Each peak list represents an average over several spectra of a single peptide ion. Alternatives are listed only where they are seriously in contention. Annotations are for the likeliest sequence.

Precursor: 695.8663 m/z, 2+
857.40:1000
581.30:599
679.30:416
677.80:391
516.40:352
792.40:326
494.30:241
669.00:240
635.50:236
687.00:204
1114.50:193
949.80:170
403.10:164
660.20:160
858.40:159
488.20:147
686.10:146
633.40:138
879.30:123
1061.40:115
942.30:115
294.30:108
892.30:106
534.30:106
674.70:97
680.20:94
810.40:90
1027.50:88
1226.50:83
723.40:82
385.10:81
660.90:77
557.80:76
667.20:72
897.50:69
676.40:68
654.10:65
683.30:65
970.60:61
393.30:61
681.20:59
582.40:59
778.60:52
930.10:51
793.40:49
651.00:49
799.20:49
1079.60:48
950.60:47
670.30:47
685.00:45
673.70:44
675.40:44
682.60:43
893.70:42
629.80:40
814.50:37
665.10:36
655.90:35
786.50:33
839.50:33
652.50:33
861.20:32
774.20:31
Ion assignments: {"y(2)": 294.30, "y(4)": 494.30, "y(5)": 581.30, "y(7)": 857.40, "y(8)": 970.60, "y(9)": 1027.50, "y(10)": 1114.50, "y(10)(2+)": 557.80, "b(5)": 534.30, "b(7)": 810.40, "b(8)": 897.50, "y(6)-H2O": 676.40, "y(7)-H2O": 839.50, "b(4)-H2O": 403.10, "b(5)-H2O": 516.40, "b(6)-H2O": 679.30, "b(7)-H2O": 792.40, "b(8)-H2O": 879.30, "b(10)-H2O": 1079.60, "b(11)-H2O": 1226.50, "prec-H2O(2+)": 687.00, "y(5) iso1": 582.40, "b(6)-H2O iso1": 680.20, "b(7)-H2O iso1": 793.40, "y(7) iso1": 858.40}
Interpretation: EFSGLYLSTVFK (99%)
Elemental formula: C67H99N13O19
Bonds covered: 7 of 11
Protein's organism: Schizosaccharomyces pombe

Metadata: Organism: Schizosaccharomyces pombe. The fragments were produced by CID. Fragment tolerance: 0.5 m/z.